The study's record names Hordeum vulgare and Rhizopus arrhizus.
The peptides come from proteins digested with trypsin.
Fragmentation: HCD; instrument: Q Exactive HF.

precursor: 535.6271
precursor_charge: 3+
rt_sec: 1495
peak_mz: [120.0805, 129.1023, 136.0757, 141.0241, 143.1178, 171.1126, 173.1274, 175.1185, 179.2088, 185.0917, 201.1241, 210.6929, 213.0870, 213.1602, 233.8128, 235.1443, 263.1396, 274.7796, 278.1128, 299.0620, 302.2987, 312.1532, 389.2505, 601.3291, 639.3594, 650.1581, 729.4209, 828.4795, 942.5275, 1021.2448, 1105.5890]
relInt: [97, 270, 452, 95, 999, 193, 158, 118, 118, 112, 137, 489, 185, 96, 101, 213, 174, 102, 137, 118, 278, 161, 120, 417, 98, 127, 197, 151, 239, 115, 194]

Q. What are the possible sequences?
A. AVETVYNVKPDLTR (confidence 0.99)

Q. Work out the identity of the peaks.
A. {"immonium Y": 136.0757, "a2": 143.1178, "b2": 171.1126, "int. TV-CO": 173.1274, "y1": 175.1185, "int. PD-CO": 185.0917, "int. TV": 201.1241, "int. PD": 213.0870, "int. VY-CO": 235.1443, "int. VY": 263.1396, "int. YN": 278.1128, "y3": 389.2505, "y5": 601.3291, "y6": 729.4209, "y7": 828.4795, "y8": 942.5275, "y9": 1105.5890}

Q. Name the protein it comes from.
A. Peptidase M20 dimerisation domain-containing protein (G6F64_006102, A0A9P7BRW2, Rhizopus oryzae), residues 397 to 410; it is shared, with other genes numbering 1.

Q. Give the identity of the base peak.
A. m/z 143.1178 is a2: the first 2 residues (AV), charge 1+, minus CO.

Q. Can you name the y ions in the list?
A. y1, y3, y5, y6, y7, y8 and y9.